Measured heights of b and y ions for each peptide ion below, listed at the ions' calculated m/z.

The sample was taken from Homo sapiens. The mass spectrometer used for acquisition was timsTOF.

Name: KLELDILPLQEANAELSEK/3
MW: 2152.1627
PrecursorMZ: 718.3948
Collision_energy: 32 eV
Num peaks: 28
363.187 39 y3
371.229 23 b3
461.784 23 b8^2+
476.271 25 y4
484.313 7 b4
518.326 38 b9^2+
559.770 39 y10^2+
582.355 45 b10^2+
599.340 22 b5
605.314 16 y5
646.877 41 b11^2+
664.838 48 y12^2+
676.351 40 y6
712.424 71 b6
721.380 41 y13^2+
774.935 22 b14^2+
790.394 47 y7
825.508 100 b7
839.457 20 b15^2+
861.431 47 y8
895.999 29 b16^2+
990.474 54 y9
1035.645 17 b9
1118.532 22 y10
1163.703 14 b10
1231.616 19 y11
1292.746 20 b11
1328.669 15 y12

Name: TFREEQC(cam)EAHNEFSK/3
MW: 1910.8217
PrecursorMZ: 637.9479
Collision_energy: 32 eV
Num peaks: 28
249.123 34 b2
381.182 64 y6^2+
396.188 75 b6^2+
416.701 64 y7^2+
481.222 68 y8^2+
510.256 64 y4
540.724 100 b8^2+
561.238 37 y9^2+
624.299 96 y5
625.267 71 y10^2+
644.772 9 b10^2+
663.310 40 b5
689.788 70 y11^2+
701.794 47 b11^2+
754.310 56 y12^2+
761.358 53 y6
766.315 73 b12^2+
791.368 73 b6
832.360 43 y13^2+
832.395 29 y7
839.849 55 b13^2+
883.365 27 b14^2+
905.894 41 y14^2+
951.399 62 b7
961.437 46 y8
1080.442 55 b8
1121.468 38 y9
1151.479 46 b9

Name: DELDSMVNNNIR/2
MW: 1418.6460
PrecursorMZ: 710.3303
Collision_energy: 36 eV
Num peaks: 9
402.246 100 y3
473.188 87 b4
516.289 68 y4
560.220 55 b5
630.332 54 y5
729.400 42 y6
860.441 78 y7
947.473 22 y8
1062.500 9 y9

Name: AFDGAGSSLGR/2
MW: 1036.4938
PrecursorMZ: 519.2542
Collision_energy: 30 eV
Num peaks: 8
232.140 41 y2
345.224 54 y3
519.289 37 y5
576.310 42 y6
647.347 29 y7
704.369 24 y8
806.368 28 b9
819.396 100 y9